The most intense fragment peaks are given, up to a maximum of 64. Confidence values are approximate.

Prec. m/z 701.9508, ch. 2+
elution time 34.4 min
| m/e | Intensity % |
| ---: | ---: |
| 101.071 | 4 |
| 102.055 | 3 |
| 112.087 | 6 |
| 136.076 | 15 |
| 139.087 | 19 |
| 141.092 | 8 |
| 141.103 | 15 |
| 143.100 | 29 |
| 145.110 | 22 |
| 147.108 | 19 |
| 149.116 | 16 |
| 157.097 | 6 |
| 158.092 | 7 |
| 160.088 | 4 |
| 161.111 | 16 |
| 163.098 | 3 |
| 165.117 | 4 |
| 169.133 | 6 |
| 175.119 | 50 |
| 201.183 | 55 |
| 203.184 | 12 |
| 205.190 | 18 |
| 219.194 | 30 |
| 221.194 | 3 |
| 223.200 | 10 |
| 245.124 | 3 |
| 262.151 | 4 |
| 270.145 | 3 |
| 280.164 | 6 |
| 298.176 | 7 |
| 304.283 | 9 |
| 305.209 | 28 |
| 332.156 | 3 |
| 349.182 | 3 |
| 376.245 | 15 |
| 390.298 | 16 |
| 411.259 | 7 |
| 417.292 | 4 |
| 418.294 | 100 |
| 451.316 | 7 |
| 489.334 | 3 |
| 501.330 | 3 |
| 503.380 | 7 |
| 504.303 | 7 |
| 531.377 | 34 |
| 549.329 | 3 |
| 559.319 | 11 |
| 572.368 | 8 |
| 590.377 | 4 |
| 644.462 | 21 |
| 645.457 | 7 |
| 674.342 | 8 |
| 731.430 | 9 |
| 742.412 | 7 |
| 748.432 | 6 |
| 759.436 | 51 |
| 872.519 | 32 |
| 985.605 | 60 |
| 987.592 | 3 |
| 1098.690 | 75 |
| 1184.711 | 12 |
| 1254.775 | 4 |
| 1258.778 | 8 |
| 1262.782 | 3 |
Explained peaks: 175.119 [y1]; 262.151 [y2]; 349.182 [y3]; 759.436 [y7]; 872.519 [y8]; 985.605 [y9]; 418.294 [b1]; 531.377 [b2]; 644.462 [b3]; 158.092 [y1-NH3]; 245.124 [y2-NH3]; 332.156 [y3-NH3]; 742.412 [y7-NH3]; 390.298 [a1]; 503.380 [a2]; 280.164 [internal-LPS-H2O]; 298.176 [internal-LPS]; 411.259 [internal-ILPS]; 112.087 [R-NH3 immonium]; 305.209 [cleaved tag]
Putative peptide: [+304.2054]-LILPSLISSR, very strong
Mods: an iTRAQ 8-plex tag on the N-terminus
Elemental formula: C57[13C]7H115N16[15N]O17
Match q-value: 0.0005
Measured neutral mass: 1401.887 Da
Residues the ladder does not order: P4-I7

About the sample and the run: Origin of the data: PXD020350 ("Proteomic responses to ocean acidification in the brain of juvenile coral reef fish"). This sample is of Acanthochromis polyacanthus origin. The sample: material: whole brain; time: juvenile, 5 weeks old; extract: protein, tryptic peptides, SCX fractionated; mixed channels: control and elevated CO2 (short-term, long-term, inter-generational) for sensitive and tolerant parental phenotypes. Proteins were subjected to digestion with trypsin. Spectra were acquired on Q Exactive HF.